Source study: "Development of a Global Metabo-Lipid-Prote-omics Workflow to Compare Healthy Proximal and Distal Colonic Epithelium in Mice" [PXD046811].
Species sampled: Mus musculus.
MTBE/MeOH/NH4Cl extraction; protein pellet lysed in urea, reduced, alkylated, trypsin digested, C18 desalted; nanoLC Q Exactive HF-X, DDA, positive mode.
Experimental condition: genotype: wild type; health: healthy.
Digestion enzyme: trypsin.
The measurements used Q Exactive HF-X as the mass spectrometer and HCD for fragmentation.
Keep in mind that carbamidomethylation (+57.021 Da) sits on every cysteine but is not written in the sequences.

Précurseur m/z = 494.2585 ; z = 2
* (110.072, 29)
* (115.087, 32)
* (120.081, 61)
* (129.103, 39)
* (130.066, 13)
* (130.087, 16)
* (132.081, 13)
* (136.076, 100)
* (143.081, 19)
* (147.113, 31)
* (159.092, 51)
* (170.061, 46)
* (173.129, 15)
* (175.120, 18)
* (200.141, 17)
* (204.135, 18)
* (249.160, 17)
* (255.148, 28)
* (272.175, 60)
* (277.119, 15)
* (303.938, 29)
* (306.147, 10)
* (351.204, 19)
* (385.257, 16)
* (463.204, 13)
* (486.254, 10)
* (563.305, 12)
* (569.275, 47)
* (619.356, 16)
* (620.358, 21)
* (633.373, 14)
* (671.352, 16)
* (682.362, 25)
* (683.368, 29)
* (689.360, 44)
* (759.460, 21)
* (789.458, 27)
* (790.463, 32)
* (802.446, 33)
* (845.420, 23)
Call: AAYLSMFGK, 90%
Mods: none | Theoretical neutral mass: 986.4895 Da | Mass error: +13.1 ppm | Intensity explained: 40% | Protein's organism: Mus musculus | Observed mass: 986.502 Da
Peak assignments:
115.087 → a2+
120.081 → imm. F
129.103 → y1-H2O+
130.087 → y1-NH3+
136.076 → imm. Y
143.081 → b2+
147.113 → y1+
204.135 → y2+
306.147 → b3+
351.204 → y3+
569.275 → y5+
682.362 → y6+
845.420 → y7+